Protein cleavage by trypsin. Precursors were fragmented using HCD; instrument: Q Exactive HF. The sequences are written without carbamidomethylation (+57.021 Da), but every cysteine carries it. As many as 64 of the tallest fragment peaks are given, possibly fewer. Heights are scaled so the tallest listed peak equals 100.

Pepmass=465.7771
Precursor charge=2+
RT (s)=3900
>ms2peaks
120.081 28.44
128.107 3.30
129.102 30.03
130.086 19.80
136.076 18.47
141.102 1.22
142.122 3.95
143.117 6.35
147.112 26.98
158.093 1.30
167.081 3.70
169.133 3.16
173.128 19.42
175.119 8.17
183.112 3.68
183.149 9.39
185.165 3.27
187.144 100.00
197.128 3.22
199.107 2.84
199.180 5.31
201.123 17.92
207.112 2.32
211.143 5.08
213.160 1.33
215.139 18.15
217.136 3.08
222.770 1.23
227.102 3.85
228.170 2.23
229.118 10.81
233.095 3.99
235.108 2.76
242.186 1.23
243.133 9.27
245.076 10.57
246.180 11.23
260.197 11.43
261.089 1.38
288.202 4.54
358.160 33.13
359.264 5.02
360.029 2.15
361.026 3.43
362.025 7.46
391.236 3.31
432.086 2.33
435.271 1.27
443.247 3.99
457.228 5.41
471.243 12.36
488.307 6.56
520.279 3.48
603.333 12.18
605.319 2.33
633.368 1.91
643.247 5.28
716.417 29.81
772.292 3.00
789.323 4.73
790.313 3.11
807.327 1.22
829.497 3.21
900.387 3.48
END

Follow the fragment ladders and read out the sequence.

Converting the precursor at m/z 465.7771 (2+) to neutral mass gives 929.540 Da.

y fragments, read from the C-terminus, starting with one water and one proton (19.018):
y1 147.112: +128.094 = K
y? 488.307: +341.195 = a stretch that the mass alone does not identify
y? 603.333: +115.026 = D
y? 716.417: +113.084 = L/I
y? 829.497: +113.080 = L/I
From the last y ion to the intact peptide (MH+): 101.05 = T

b series (read from the N-terminus; start 1.007, a proton):
b2 215.139: +214.132 = a gap that may be L/I + T (this step gives no order)
b4 443.247: +228.108 = a gap that may be D + L/I, or E + V, or M + P (this step gives no order)

These steps get as far as TLLD<gap 341.195>K, leaving the gaps open. Mass does not tell L from I, so L stands for either.

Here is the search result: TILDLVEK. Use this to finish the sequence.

The gap of 341.195 is LVE, calculated 341.195.
The whole peptide comes to 929.543 Da, against 929.540 measured.

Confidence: probable, 85%
Also possible: TILDLEVK (outside chance, 15%)
What each peak is for the leading candidate:
147.112 y1
488.307 y4
603.333 y5
716.417 y6
829.497 y7
215.139 b2
443.247 b4
129.102 y1-H2O
130.086 y1-NH3
197.128 b2-H2O
187.144 a2
457.228 internal DLVE